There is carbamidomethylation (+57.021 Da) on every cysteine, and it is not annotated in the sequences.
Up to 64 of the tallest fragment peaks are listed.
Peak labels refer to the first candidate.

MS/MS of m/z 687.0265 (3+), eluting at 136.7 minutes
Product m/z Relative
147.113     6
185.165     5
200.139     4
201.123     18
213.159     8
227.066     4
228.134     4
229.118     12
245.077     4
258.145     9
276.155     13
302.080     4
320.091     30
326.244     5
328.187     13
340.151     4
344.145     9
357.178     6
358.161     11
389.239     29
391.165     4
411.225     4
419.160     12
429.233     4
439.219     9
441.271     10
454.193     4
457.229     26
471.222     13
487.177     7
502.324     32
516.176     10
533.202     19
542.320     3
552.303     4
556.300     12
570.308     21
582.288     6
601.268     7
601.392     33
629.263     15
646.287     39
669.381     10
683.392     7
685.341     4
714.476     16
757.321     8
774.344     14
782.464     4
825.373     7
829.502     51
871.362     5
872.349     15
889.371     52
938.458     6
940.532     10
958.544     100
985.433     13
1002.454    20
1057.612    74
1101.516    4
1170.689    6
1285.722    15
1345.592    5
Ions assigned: 147.113 [y1 +K] | 276.155 [y2 +E] | 389.239 [y3 +I] | 502.324 [y4 +I] | 601.392 [y5 +V] | 714.476 [y6 +I] | 829.502 [y7 +D] | 958.544 [y8 +E] | 1057.612 [y9 +V] | 1170.689 [y10 +I] | 1285.722 [y11 +D] | 320.091 [b3 +DGM[Oxidation]] | 419.160 [b4 +V] | 533.202 [b5 +N] | 646.287 [b6 +L] | 774.344 [b7 +Q] | 889.371 [b8 +D] | 1002.454 [b9 +I] | 1101.516 [b10 +V] | 1345.592 [b12 +ED] | 258.145 [y2-H2O] | 940.532 [y8-H2O] | 302.080 [b3-H2O] | 516.176 [b5-NH3] | 582.288 [b6-CH4SO] | 629.263 [b6-NH3] | 757.321 [b7-NH3] | 825.373 [b8-CH4SO] | 871.362 [b8-H2O] | 872.349 [b8-NH3] | 938.458 [b9-CH4SO] | 985.433 [b9-NH3] | 391.165 [a4] | 185.165 [internal IV-CO] | 200.139 [internal NL-CO] | 201.123 [internal DI-CO] | 213.159 [internal IV] | 227.066 [internal ED-H2O] | 228.134 [internal NL] | 229.118 [internal DI] | 245.077 [internal ED] | 326.244 [internal IVI] | 328.187 [internal DIV] | 340.151 [internal EDI-H2O] | 344.145 [internal VED] | 357.178 [internal LQD] | 358.161 [internal EDI] | 441.271 [internal DIVI] | 457.229 [internal DIVE] | 471.222 [internal NLQD]
Putative peptide: DGM[Oxidation]VNLQDIVEDIVIIEK
P(correct): 99%
Mods: oxidation on M3 | Monoisotopic mass: 2058.0555 Da | Mass error: +1.1 ppm | Matched intensity: 89% | Backbone bonds with an ion: 15 of 17 | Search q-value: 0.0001 | Taxon: Staphylococcus aureus

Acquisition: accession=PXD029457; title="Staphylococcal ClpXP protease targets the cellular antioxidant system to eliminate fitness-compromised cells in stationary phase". The sample was prepared from Staphylococcus aureus. 100 µg protein reduced (DTT), alkylated (iodoacetamide), trypsin digested, C18 cleaned; 500 ng on 50 cm PepMap C18 nanoLC, 155 min gradient; Orbitrap Fusion Lumos DDA, HCD, MS1 120k, MS2 30k. The proteins had been digested by trypsin. The peptides were measured on Orbitrap Fusion Lumos.